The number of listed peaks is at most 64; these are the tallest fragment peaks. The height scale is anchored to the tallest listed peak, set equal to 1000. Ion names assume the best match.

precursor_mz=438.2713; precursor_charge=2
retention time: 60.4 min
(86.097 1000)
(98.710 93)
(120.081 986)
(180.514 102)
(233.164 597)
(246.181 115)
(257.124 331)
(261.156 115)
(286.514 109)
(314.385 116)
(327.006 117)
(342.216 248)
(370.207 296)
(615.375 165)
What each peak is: y2 +VK 246.181; y6 615.375; b2 +LF 261.156; a2 233.164; internal AAN 257.124; internal AANL 370.207; immonium L/I 86.097; immonium F 120.081
First choice: LFAANLVK, 75%

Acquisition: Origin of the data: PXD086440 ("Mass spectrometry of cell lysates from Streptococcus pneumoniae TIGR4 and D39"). Species listed for the study: Streptococcus pneumoniae TIGR4 and Streptococcus pneumoniae D39. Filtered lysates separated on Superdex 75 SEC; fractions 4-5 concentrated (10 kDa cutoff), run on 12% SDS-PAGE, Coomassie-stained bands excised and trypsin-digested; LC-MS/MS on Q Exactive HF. Conditions of this sample: strain: D39; genotype: wild type; material: cell lysate; extract: size-exclusion fractions 4-5, >10 kDa, SDS-PAGE band. Protein digestion was performed with trypsin. Run on Q Exactive HF.